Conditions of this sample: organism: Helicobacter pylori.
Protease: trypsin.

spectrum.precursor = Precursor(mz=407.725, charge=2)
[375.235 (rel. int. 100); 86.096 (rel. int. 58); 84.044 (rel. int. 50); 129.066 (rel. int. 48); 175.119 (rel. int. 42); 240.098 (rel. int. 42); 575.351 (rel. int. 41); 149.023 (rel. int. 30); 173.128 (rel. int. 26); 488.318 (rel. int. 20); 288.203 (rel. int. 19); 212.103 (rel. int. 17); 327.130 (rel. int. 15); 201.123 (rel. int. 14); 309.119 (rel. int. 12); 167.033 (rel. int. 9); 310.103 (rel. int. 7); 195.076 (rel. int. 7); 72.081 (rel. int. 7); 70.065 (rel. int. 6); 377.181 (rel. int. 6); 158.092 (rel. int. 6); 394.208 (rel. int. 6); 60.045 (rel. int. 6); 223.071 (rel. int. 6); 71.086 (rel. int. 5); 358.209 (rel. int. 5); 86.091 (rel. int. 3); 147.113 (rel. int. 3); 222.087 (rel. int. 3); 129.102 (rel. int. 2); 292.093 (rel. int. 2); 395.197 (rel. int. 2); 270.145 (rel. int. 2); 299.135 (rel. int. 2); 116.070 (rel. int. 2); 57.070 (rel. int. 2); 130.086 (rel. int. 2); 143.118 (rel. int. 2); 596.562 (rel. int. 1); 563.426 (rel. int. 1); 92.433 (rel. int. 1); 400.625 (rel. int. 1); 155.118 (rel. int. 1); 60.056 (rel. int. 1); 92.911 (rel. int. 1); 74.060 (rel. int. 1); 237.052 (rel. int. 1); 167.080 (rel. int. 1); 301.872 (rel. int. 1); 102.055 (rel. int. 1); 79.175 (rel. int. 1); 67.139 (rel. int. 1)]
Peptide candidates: {"[Gln->pyro-Glu]-QQSLSIR": "99%"}
Modifications: cyclisation to pyroglutamate on the N-terminus; Chemical formula: C34H59N11O12; Share of listed intensity explained: 75%; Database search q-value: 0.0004; Residues the ladder does not order: Q1-Q2
Peak assignments: 375.235: y3; 86.096: imm L/I; 84.044: a1; 175.119: y1; 240.098: b2; 575.351: y5; 173.128: SL-CO internal; 488.318: y4; 288.203: y2; 212.103: a2; 327.130: b3; 201.123: SL internal; 309.119: b3-H2O; 310.103: b3-NH3; 158.092: y1-NH3; 60.045: imm S; 223.071: b2-NH3; 358.209: y3-NH3; 222.087: b2-H2O; 299.135: a3